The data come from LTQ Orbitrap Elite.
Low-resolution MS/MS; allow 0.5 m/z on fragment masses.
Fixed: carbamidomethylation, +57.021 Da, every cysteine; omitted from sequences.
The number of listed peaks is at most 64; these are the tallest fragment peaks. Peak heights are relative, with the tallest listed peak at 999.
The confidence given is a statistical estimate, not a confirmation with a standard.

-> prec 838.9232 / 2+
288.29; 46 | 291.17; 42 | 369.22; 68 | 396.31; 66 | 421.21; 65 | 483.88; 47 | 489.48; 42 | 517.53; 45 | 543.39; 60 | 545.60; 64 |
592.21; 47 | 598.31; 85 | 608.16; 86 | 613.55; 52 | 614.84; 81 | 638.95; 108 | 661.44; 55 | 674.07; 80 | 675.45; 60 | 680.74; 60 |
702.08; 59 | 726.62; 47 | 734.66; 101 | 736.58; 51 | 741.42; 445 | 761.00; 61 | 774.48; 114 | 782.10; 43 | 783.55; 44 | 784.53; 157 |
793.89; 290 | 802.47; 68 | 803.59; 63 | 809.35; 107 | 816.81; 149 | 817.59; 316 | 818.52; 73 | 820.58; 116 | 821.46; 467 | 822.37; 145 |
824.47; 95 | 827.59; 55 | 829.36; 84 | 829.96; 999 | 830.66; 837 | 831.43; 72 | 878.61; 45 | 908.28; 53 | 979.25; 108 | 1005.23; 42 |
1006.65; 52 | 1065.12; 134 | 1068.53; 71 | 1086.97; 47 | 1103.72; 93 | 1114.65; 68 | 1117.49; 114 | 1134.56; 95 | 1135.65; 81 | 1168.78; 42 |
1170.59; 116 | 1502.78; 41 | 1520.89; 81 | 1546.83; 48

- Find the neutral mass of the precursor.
  1675.832 Da, obtained as 2 × (m/z − 1.00728).

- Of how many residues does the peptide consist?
  A total of 15 residues.

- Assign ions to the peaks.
  b4-18 (396.31) | y5 (543.39) | b6 (661.44) | y14(2+) (761.00) | parent-18(2+) (829.96) | b8 (878.61) | b9 (1006.65) | y10 (1103.72) | b10-17 (1117.49) | b10 (1134.56) | b10+i (1135.65) | y14 (1520.89)

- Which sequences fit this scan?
  RGSLCSGCQKPITGR, probability 0.98